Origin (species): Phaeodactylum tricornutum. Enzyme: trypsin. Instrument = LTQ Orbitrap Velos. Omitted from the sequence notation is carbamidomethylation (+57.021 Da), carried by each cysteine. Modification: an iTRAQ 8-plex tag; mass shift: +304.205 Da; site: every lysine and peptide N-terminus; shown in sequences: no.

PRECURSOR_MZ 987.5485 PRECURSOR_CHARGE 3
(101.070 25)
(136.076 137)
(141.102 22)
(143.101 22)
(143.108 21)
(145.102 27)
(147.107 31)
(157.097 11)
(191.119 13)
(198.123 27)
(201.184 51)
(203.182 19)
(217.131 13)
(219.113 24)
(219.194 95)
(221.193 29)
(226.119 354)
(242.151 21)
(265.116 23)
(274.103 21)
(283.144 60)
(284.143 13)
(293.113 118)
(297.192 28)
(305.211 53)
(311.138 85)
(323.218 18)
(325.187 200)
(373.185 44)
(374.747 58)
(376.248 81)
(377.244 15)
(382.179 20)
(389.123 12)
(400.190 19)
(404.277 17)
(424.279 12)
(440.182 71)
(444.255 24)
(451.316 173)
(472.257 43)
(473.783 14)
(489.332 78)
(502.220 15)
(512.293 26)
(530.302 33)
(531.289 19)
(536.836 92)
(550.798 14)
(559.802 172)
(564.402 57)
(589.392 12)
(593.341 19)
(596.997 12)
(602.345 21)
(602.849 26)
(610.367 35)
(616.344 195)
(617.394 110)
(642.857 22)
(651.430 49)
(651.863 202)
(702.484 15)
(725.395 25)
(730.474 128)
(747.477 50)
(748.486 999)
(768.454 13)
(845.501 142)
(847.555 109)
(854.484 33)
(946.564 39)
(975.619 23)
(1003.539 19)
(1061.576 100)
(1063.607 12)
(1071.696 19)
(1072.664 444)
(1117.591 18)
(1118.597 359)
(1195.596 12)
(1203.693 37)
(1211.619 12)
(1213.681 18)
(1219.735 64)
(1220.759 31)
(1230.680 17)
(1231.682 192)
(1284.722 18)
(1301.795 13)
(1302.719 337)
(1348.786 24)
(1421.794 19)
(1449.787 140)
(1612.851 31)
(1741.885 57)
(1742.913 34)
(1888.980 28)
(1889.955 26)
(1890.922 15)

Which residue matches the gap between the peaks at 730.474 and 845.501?
Measured gap 115.027 versus residue mass 115.027: a match to aspartate (D).

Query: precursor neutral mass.
Taking the proton mass 1.00728 off the m/z and then multiplying by 3 gives 2959.624 Da.

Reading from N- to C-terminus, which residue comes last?
K, lysine.

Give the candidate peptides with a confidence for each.
1. ALQLDTDGLAFYEFPQVPSLK, probability 99%

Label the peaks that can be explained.
ion	m/z
y4	748.486
y7	1072.664
b8	1118.597
internal-PQ	226.119
b10	1302.719
internal-PQV	325.187
b9	1231.682
y1	451.316
b5	845.501
b11	1449.787
Y immonium	136.076
b4	730.474
internal-YE	293.113
b3	617.394
y5	847.555
b7	1061.576
y7^2+	536.836
internal-FY	311.138
b1	376.248
b2	489.332
internal-FYE	440.182
y8	1219.735
internal-FY-CO	283.144
y4^2+	374.747
b13	1741.885
y2	564.402
whole tag	305.211
y3	651.430
internal-FPQ	373.185
internal-FPQV	472.257
a9	1203.693
y8^2+	610.367
b12	1612.851
internal-PQ-CO	198.123
Q immonium	101.070
internal-AF	219.113
y9	1348.786
internal-YE-CO	265.116
y6	975.619
internal-LQ	242.151
internal-TDG	274.103
a11	1421.794
b9-H2O	1213.681
a4	702.484
internal-AF-CO	191.119
a3	589.392
y5^2+	424.279

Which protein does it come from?
Uncharacterized protein (PTTT1_LOCUS14237, A0A8J9S2C8), residues 142 to 162.